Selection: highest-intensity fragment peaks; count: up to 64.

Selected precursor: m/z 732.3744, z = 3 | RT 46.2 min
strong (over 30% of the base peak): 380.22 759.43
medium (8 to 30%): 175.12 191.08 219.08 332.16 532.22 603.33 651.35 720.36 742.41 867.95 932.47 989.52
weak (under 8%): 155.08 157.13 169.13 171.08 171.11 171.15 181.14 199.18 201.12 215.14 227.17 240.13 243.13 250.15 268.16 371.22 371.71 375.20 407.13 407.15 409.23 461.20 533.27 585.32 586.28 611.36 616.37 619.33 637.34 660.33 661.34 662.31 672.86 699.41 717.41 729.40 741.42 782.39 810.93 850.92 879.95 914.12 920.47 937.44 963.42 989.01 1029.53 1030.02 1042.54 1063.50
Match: M(+15.99)ALENYLAALQSDPPRPHR
How sure: very high, 99%
PTMs: oxidation on M1
Calculated mass: 2194.0953 Da
Bond coverage: 10 of 18
From protein: Amyloid beta precursor like protein 2 (APLP2, Q06481)
Protein positions: 470-488
Observed mass: 2194.101 Da
Fragment matches: b2-CH4SO = 155.08, y1 = 175.12, a2 = 191.08, int LE-CO = 215.14, b2 = 219.08, int LE = 243.13, b3-CH4SO = 268.16, b3 = 332.16, y6-NH3++ = 371.71, y6++ = 380.22, int ENY = 407.15, y3 = 409.23, b4 = 461.20, int PPRPH = 585.32, y11++ = 637.34, y12++ = 672.86, y13++ = 729.40, y6-NH3 = 742.41, y6 = 759.43, y14++ = 810.93, y15++ = 867.95, y16++ = 932.47, y17++ = 989.01, y17++ 13C = 989.52

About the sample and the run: The analysed material came from Homo sapiens. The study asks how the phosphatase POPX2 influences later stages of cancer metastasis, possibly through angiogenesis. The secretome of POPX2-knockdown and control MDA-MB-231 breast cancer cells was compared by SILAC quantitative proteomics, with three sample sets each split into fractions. Sample details: strain: MDA-MB-231; material: conditioned medium (secretome); method: SILAC, Q Exactive. Cleaved with trypsin. Fragmentation | HCD.